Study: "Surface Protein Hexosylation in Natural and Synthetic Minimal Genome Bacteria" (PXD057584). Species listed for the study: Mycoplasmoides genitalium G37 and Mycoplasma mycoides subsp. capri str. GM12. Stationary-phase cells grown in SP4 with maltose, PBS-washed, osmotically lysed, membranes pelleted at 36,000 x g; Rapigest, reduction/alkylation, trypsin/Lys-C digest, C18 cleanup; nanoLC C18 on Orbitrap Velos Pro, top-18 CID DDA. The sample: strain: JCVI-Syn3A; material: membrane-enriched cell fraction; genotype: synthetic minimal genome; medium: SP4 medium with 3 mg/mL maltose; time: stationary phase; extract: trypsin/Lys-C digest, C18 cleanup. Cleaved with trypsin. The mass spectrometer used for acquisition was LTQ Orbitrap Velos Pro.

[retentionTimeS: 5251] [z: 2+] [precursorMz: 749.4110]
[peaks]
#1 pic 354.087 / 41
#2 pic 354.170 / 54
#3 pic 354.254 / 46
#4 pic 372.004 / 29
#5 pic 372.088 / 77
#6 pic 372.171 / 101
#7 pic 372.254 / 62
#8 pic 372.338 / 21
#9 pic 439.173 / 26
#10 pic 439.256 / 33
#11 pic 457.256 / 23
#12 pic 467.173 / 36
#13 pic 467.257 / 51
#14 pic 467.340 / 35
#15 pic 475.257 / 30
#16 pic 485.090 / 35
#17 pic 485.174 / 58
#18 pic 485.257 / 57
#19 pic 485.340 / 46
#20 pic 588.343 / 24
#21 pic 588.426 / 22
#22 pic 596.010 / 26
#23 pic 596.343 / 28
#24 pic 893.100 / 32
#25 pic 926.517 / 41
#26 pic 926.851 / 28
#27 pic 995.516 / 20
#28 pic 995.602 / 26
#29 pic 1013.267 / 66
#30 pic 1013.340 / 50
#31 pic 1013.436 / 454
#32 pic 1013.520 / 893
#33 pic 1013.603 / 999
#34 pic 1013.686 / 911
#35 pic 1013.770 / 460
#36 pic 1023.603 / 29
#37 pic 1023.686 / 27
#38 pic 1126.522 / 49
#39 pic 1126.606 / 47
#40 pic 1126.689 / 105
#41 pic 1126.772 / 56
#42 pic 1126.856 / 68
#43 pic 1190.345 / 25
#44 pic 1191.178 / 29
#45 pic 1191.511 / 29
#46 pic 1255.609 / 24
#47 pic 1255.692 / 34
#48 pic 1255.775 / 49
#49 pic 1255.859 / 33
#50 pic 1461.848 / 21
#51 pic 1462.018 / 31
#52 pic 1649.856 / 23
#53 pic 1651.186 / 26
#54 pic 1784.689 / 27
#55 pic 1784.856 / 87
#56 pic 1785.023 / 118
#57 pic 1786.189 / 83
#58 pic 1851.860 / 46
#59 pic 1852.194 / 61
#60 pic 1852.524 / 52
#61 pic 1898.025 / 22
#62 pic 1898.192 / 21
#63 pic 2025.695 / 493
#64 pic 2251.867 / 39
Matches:
- EIEIPTNLLEQAK (confidence 90%)
Mods: none; Elemental formula: C66H112N16O23; Mass error: -0.8 ppm; Share of listed intensity explained: 22%; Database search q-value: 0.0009; Source protein: Elongation factor G (fusA, Q6MU82); Stretches of unproven order: E1-I2, P5-L8, E10-K13
Annotation: b3-H2O = 354.17; b3 = 372.17; y4-H2O = 457.26; b4-H2O = 467.26; y4 = 475.26; b4 = 485.26; y5 = 588.34; y9-H2O = 995.52; y9 = 1013.60; b9 = 1023.60; y10 = 1126.61; y11 = 1255.69